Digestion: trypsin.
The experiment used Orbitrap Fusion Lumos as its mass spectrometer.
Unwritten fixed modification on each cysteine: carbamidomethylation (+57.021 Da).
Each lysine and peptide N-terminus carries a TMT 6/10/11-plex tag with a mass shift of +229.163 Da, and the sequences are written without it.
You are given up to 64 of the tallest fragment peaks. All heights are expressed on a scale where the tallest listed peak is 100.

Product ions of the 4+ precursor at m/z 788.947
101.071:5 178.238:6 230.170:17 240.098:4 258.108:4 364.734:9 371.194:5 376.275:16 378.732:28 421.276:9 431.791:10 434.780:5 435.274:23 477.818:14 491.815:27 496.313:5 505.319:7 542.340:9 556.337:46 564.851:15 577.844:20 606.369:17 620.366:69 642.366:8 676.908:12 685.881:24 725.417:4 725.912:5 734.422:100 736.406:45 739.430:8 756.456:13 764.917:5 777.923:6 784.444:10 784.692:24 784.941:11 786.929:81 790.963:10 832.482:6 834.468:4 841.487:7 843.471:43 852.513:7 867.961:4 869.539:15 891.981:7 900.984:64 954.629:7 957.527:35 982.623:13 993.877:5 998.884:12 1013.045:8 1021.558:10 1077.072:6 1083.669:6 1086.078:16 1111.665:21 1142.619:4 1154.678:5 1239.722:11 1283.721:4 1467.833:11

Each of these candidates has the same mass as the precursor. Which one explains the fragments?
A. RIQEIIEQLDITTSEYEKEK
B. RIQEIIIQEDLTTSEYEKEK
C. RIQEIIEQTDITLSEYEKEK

Answer: A
Compare the matched b and y ions: 32 for A, 26 for B and 24 for C.

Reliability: secure
Assignments: immonium Q = 101.071, tag ion = 230.170, internal QE-H2O = 240.098, internal QE = 258.108, internal IQE = 371.194, y1 = 376.275, b4^2 = 378.732, y3^2 = 431.791, b5^2 = 435.274, b6^2 = 491.815, y4^2 = 496.313, y2 = 505.319, b7^2 = 556.337, y5^2 = 577.844, b8^2 = 620.366, y6^2 = 642.366, b9^2 = 676.908, y7^2 = 685.881, b10-H2O^2 = 725.417, b10-NH3^2 = 725.912, b10^2 = 734.422, y8^2 = 736.406, b4-NH3 = 739.430, b4 = 756.456, y9-H2O^2 = 777.923, precursor-H2O^4 = 784.444, precursor-NH3^4 = 784.692, precursor-NH3^4 M+1 = 784.941, y9^2 = 786.929, b11^2 = 790.963, b12-H2O^2 = 832.482, y10-H2O^2 = 834.468, b12^2 = 841.487, y10^2 = 843.471, b5-NH3 = 852.513, b5 = 869.539, y11-H2O^2 = 891.981, y11^2 = 900.984, a6 = 954.629, y12^2 = 957.527, b6 = 982.623, y13-NH3^2 = 1013.045, y13^2 = 1021.558, y14-H2O^2 = 1077.072, a7 = 1083.669, y14^2 = 1086.078, b7 = 1111.665, y15^2 = 1142.619, y5 = 1154.678, b8 = 1239.722, y6 = 1283.721, b10 = 1467.833